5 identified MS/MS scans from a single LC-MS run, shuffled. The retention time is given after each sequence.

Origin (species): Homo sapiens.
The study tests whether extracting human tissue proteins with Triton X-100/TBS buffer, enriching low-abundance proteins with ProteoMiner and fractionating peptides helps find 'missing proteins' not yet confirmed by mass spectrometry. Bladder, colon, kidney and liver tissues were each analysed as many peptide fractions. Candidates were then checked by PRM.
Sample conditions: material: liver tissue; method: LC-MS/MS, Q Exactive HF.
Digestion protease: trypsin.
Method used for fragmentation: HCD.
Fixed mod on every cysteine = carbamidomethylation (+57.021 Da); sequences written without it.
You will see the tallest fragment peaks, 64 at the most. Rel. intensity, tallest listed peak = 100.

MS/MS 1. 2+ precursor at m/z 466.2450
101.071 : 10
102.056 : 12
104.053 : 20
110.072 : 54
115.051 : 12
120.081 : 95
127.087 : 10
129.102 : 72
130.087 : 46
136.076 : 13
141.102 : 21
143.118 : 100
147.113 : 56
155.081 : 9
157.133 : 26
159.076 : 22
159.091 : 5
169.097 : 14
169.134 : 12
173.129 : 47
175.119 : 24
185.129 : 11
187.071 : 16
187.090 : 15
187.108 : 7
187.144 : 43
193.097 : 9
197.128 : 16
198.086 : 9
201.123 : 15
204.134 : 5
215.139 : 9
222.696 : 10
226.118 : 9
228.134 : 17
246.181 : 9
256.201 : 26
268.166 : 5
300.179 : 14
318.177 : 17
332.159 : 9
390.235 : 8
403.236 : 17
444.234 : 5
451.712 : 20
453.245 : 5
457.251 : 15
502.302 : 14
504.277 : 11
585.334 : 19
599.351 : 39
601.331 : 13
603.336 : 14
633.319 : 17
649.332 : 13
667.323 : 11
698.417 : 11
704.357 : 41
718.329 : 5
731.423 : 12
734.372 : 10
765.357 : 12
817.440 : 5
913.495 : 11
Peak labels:
147.113  y1
246.181  y2
390.235  y4
504.277  y5
633.319  y6
704.357  y7
817.440  y8
115.051  b1
228.134  b2
129.102  y1-H2O
130.087  y1-NH3
187.108  y4-NH3 2+
102.056  immonium E
Peptide: (carb)-ALAENSGVK (99%)
Retention time: 26.6 min

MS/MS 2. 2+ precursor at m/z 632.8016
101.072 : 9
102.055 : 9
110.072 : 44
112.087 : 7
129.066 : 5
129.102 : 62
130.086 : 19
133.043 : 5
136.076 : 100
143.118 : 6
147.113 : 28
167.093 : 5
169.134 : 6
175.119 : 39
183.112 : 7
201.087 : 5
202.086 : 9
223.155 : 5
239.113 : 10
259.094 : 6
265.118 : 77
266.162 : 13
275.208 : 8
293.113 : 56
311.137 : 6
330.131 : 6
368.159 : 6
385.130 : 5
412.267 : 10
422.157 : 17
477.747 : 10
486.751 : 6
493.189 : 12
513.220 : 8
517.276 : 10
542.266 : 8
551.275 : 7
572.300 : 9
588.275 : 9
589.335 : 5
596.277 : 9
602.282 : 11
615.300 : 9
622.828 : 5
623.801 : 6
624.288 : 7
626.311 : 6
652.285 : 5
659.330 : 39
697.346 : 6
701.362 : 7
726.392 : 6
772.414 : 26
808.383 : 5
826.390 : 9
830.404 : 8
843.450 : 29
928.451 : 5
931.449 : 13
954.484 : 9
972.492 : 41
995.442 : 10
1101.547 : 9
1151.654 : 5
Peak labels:
147.113  y1
275.208  y2
412.267  y3
572.300  y4
659.330  y5
772.414  y6
843.450  y7
972.492  y8
486.751  y8 2+
1101.547  y9
551.275  y9 2+
293.113  b2
422.157  b3
493.189  b4
129.102  y1-H2O
130.086  y1-NH3
954.484  y8-H2O
477.747  y8-H2O 2+
542.266  y9-H2O 2+
588.275  b5-H2O
265.118  a2
623.801  parent-H2O 2+
624.288  parent-NH3 2+
201.087  int EA
259.094  int EE
266.162  int HK
330.131  int EEA
385.130  int SCH
102.055  immonium E
110.072  immonium H
133.043  immonium C(cam)
136.076  immonium Y
Peptide: YEEAISCHKK (99%)
Retention time: 12.3 min

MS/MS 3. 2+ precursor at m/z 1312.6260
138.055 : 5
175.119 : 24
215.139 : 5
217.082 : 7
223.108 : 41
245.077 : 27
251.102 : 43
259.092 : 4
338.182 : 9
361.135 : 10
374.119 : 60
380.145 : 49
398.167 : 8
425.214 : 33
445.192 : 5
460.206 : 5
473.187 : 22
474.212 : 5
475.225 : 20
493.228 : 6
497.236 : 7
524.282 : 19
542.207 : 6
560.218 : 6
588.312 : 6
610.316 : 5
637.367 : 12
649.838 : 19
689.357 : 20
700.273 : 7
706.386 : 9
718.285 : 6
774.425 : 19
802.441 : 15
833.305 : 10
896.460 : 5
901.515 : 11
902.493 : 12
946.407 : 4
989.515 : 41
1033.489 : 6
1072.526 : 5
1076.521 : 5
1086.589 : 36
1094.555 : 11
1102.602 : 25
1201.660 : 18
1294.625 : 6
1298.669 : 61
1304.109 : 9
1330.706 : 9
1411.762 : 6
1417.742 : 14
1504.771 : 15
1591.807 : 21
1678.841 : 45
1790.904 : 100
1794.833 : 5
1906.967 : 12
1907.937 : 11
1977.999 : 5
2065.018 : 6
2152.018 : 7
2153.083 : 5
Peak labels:
175.119  y1
338.182  y2
425.214  y3
524.282  y4
637.367  y5
774.425  y6
902.493  y7
989.515  y8
1102.602  y9
1201.660  y10
1330.706  y11
1417.742  y12
1504.771  y13
1591.807  y14
1678.841  y15
896.460  y16 2+
1906.967  y17
1977.999  y18
2065.018  y19
1076.521  y20 2+
245.077  b2
374.119  b3
473.187  b4
560.218  b5
718.285  b7
946.407  b9
542.207  b5-H2O
700.273  b7-H2O
217.082  a2
445.192  a4
1304.109  parent-NH3 2+
223.108  int SY-CO
251.102  int SY
259.092  int EE
361.135  int SSAD
Peptide: DEEVSSADISSSSEVISQHLVSYR (90%)
Retention time: 65.3 min

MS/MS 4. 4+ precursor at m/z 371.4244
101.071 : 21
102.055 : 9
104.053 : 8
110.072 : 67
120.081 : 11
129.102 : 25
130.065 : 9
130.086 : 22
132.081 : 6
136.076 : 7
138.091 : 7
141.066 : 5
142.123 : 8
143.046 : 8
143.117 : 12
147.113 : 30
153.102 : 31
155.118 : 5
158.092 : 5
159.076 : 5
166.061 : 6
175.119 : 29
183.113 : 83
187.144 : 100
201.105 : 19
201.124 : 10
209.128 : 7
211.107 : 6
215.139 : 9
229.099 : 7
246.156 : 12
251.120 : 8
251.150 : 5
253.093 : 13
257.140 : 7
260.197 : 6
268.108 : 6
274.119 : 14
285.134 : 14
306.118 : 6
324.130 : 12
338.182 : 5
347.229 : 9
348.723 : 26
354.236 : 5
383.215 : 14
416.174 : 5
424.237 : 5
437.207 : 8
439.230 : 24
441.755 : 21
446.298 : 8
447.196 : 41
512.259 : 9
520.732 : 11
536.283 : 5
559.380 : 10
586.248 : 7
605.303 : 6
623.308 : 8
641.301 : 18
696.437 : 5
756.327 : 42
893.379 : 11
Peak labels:
175.119  y1
246.156  y2
383.215  y3
512.259  y4
641.301  y5
756.327  y6
893.379  y7
447.196  y7 2+
520.732  y8 2+
586.248  y9 2+
215.139  b2
158.092  y1-NH3
187.144  a2
201.105  int PM-CO
229.099  int PM
253.093  int HD
257.140  int FH-CO
285.134  int FH
416.174  int MFH
102.055  immonium E
104.053  immonium M
110.072  immonium H
120.081  immonium F
Peptide: TLPMFHDEEHAR (99%)
Retention time: 30.4 min

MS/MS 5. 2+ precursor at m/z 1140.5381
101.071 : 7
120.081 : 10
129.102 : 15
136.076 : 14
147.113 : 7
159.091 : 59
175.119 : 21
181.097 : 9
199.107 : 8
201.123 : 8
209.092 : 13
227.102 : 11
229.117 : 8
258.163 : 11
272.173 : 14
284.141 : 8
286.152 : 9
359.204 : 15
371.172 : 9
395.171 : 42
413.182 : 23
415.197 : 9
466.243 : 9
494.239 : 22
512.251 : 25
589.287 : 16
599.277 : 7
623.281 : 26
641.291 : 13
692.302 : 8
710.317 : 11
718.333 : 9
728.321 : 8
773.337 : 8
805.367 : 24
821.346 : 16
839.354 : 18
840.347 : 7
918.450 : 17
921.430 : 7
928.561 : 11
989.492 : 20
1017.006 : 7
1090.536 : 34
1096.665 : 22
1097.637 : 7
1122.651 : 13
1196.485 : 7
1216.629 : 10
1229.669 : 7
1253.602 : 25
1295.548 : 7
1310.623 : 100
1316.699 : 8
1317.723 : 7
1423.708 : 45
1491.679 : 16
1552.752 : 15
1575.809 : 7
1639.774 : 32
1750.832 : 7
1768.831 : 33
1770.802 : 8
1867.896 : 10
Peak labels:
175.119  y1
272.173  y2
359.204  y3
589.287  y5
718.333  y6
805.367  y7
918.450  y8
989.492  y9
1090.536  y10
1253.602  y11
1310.623  y12
1423.708  y13
1552.752  y14
1639.774  y15
1768.831  y16
1867.896  y17
227.102  b2
413.182  b3
512.251  b4
641.291  b5
728.321  b6
1750.832  y16-H2O
209.092  b2-H2O
395.171  b3-H2O
494.239  b4-H2O
623.281  b5-H2O
710.317  b6-H2O
839.354  b7-H2O
199.107  a2
201.123  int LS
229.117  int VE
284.141  int PW
286.152  int WV
415.197  int WVE
136.076  immonium Y
159.091  immonium W
Peptide: (ac)-SPWVESEIGYTALSETESPR (99%)
Retention time: 73.0 min